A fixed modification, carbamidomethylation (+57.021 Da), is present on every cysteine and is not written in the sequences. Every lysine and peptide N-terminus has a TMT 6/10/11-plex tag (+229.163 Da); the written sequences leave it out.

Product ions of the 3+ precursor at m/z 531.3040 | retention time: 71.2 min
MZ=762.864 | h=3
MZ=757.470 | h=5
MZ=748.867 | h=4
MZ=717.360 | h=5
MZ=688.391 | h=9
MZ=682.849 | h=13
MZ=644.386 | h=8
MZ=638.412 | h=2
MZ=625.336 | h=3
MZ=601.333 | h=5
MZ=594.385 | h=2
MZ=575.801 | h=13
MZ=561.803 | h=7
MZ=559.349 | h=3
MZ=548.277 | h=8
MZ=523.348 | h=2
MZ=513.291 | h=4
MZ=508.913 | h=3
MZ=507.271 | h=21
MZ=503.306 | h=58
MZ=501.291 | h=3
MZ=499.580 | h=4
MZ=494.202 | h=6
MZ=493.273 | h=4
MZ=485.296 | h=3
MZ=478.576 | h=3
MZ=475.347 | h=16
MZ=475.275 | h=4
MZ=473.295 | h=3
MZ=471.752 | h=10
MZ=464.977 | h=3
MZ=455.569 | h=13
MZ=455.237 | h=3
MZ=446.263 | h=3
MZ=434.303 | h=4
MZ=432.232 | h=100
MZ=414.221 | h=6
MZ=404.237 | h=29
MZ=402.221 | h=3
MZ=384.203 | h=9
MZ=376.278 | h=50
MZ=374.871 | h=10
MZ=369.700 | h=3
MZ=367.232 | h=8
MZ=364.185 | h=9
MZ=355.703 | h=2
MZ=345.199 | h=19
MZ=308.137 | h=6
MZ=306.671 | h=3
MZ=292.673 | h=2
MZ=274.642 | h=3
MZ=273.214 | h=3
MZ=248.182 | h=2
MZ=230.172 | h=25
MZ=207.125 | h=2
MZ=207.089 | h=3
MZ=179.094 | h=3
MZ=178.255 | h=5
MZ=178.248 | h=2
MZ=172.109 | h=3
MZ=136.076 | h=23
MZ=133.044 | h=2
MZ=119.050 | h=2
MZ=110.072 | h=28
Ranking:
* SGTHDLSAAFK [0.99]
PTMs: only the fixed ones
Formula: C65[13C]8H116N16[15N]2O21
Intensity explained: 21%
Cleavages seen: 6 of 10
Neutral mass: 1590.890 Da
Fragment annotation: y1 at 376.278 | immonium H at 110.072 | whole tag at 230.172 | b5^2+ at 364.185 | y9-17^2+ at 601.333 | b3 at 475.275 | b7-18^2+ at 455.237 | b4^2+ at 306.671 | y2 at 523.348 | y3 at 594.385

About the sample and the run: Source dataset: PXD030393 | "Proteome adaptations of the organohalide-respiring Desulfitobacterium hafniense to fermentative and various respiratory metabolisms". The sample originates from Desulfitobacterium hafniense DCB-2. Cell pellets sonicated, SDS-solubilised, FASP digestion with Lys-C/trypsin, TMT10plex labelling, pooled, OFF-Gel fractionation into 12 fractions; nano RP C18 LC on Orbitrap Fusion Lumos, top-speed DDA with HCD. The sample: strain: DCB-2; material: cells; extract: OFF-Gel peptide fraction; fraction: 09. Proteins were digested with trypsin. MS2 spectra: HCD, acquired on Orbitrap Fusion Lumos.